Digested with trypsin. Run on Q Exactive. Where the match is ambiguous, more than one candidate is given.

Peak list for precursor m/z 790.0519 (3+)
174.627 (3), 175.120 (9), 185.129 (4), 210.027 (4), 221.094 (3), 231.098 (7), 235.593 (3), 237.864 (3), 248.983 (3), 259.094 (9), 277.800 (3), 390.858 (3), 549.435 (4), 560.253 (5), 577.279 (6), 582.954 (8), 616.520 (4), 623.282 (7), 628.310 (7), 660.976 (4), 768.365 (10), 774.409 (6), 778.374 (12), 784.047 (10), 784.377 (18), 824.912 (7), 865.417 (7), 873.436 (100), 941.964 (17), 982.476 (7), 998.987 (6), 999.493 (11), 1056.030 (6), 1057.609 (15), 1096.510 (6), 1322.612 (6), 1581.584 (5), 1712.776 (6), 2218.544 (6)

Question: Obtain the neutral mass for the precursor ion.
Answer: 2367.134 Da, where the mass equals 3 times (m/z − 1.00728).

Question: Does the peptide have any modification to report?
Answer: Yes. Present: carbamidomethylation on C13.

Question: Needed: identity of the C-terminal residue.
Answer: R = arginine.

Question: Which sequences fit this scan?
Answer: EELNHPLGRPENC[Carbamidomethyl]GQIYWR
Match confidence: confident, 99%
Alternative assignments: none

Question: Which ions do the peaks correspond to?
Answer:
mz,ion
175.120,y1
231.098,a2
259.094,b2
623.282,b5
628.310,b11-17(2+)
768.365,y12(2+)
784.047,precursor-18(3+)
784.377,precursor-17(3+)
824.912,y13(2+)
873.436,y14(2+)
941.964,y15(2+)
998.987,y16(2+)
999.493,y16(2+) isotope
1096.510,y8
1322.612,y10